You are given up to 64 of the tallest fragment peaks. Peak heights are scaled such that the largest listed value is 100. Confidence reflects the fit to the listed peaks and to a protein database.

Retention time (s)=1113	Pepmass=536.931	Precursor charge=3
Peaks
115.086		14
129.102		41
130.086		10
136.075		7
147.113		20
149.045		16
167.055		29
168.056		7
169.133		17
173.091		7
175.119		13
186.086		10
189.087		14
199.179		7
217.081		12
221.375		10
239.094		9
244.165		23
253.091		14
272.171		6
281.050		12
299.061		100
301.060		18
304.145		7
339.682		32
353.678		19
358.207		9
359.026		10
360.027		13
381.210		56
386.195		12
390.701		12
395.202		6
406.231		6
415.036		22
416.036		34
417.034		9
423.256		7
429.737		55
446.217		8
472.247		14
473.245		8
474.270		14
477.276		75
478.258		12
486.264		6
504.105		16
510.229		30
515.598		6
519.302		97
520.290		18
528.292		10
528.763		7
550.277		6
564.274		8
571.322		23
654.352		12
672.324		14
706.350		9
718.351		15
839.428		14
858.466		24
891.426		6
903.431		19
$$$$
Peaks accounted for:
147.113 y1 +K
244.165 y2 +P
358.207 y3 +N
472.247 y4 +N
571.322 y5 +V
718.351 y6 +M(+15.99)
903.431 y8 +GQ
550.277 y10++ +PV
395.202 b3 +KEH
510.229 b4 +D
304.145 b5++ +P
706.350 b6 +V
353.678 b6++
891.426 b8 +GQ
446.217 b8++
129.102 y1-H2O
130.086 y1-NH3
654.352 y6-CH4SO
515.598 prec-CH4SO+++
Candidate: KEHDPVGQM(+15.99)VNNPK
Reliability: 0.99
Chemical formula: C67H109N21O23S; Calculated mass: 1607.7726 Da; Intensity explained: 24%; Bond coverage: 10 of 13; From protein: Exportin-2 (CSE1L, P55060); Residues: 912-925; Taxon: Homo sapiens; Residues the ladder does not order: K1-H3, G7-Q8

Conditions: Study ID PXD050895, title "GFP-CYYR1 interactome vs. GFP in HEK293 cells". The sample originates from Homo sapiens. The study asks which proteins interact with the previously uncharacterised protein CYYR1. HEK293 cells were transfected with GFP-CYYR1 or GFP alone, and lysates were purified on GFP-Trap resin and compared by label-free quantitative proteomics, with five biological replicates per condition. Recorded for this sample: strain: HEK293; material: cell lysate; extract: GFP-Trap affinity pull-down. Proteins were digested with trypsin. Fragmentation by HCD; spectra measured on Q Exactive HF-X.